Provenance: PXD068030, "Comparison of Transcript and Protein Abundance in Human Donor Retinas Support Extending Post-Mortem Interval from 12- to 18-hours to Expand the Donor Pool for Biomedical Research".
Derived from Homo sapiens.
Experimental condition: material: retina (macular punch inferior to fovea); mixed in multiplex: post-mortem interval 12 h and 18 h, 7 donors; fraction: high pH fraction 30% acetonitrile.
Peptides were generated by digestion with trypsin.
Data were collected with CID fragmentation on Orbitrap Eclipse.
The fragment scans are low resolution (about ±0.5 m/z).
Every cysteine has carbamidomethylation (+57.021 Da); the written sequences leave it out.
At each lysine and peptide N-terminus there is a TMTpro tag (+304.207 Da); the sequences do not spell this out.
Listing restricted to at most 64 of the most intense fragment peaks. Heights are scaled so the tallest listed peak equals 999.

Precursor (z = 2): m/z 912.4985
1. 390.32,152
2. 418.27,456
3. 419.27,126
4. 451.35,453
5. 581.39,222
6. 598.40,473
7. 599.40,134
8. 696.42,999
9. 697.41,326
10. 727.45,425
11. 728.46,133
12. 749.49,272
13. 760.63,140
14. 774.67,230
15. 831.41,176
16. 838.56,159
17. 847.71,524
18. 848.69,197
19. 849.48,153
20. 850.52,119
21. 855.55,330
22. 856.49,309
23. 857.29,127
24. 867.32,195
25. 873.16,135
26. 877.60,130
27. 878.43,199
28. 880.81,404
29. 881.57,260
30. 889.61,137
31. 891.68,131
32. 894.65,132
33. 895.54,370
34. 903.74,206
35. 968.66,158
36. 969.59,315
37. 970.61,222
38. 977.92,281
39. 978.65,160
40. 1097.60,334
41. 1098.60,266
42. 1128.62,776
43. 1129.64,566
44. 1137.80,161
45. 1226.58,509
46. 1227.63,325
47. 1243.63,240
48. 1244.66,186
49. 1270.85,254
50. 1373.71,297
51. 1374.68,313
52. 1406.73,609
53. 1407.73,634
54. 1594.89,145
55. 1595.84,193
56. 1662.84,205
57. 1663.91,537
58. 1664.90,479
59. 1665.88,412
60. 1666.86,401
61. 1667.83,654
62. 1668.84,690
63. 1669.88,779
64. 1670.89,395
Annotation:
451.35 y1 +K
598.40 y2 +F
727.45 y3 +E
855.55 y4 +Q
968.66 y5 +L
1128.62 y6 +C
1243.63 y7 +D
1406.73 y8 +Y
418.27 b1 +I
581.39 b2 +Y
696.42 b3 +D
969.59 b5 +CL
1097.60 b6 +Q
1226.58 b7 +E
1373.71 b8 +F
390.32 a1
838.56 y4-17 or b4-18
903.74 p-18^2+
419.27 b1 isotope
599.40 y2 isotope
697.41 b3 isotope
728.46 y3 isotope
970.61 b5 isotope
1098.60 b6 isotope
1129.64 y6 isotope
1227.63 b7 isotope
1244.66 y7 isotope
1374.68 b8 isotope
1407.73 y8 isotope
Assignment: IYDCLQEFK (secure, 99%)
Share of listed intensity explained: 51%; Bond coverage: 8 of 8; Protein: MAGUK p55 subfamily member 4 (MPP4, Q96JB8); Protein positions: 68-76; Protein's organism: Homo sapiens; Measured neutral mass: 1822.982 Da; Order not fixed by the main ion series: none